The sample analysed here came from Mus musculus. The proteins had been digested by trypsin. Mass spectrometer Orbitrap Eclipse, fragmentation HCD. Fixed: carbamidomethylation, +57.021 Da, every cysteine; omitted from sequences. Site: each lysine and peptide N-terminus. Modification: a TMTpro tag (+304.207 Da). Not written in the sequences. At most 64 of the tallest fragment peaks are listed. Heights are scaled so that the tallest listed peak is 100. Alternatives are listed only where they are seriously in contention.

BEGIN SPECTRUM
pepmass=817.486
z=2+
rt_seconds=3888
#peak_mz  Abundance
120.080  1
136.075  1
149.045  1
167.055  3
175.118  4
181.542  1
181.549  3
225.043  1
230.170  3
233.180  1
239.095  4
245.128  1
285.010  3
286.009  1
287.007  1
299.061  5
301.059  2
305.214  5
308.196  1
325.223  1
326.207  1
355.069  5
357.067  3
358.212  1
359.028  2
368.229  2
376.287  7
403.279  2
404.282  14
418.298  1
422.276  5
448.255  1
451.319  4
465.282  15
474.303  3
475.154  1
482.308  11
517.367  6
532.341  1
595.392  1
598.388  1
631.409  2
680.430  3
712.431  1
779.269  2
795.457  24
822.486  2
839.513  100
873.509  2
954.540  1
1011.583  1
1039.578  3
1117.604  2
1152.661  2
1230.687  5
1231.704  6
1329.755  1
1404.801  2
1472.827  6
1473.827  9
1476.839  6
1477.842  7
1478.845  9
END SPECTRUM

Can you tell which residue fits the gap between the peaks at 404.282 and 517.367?
The observed gap, 113.085, agrees with the residue mass of leucine or isoleucine (L/I), 113.084.

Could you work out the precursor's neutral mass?
1632.957 Da. Working: subtract the proton mass 1.00728 from the m/z, then multiply by 2.

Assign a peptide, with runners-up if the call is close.
  VLYDPFLPPLR (99%)

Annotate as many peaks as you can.
175.118 → y1+ +R
482.308 → y4+ +PPL
595.392 → y5+ +L
839.513 → y7+ +PF
954.540 → y8+ +D
1117.604 → y9+ +Y
1230.687 → y10+ +L
404.282 → b1+ +V
517.367 → b2+ +L
680.430 → b3+ +Y
795.457 → b4+ +D
1039.578 → b6+ +PF
1152.661 → b7+ +L
368.229 → y3-NH3+
465.282 → y4-NH3+
822.486 → y7-NH3+
1231.704 → b8-H2O+
376.287 → a1+
1011.583 → a6+
245.128 → int PF
308.196 → int LPP
358.212 → int PFL
120.080 → imm. F
136.075 → imm. Y
305.214 → tag ion

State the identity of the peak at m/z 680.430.
You are looking at b3+ at m/z 680.430, which corresponds to the first 3 residues (VLY), charge 1+.

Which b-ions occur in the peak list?
b1, b2, b3, b4, b6 and b7.

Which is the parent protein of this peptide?
Carbonic anhydrase-related protein 11 (Ca11, O70354), residues 78 to 88; the same sequence is also encoded elsewhere (other genes: 1).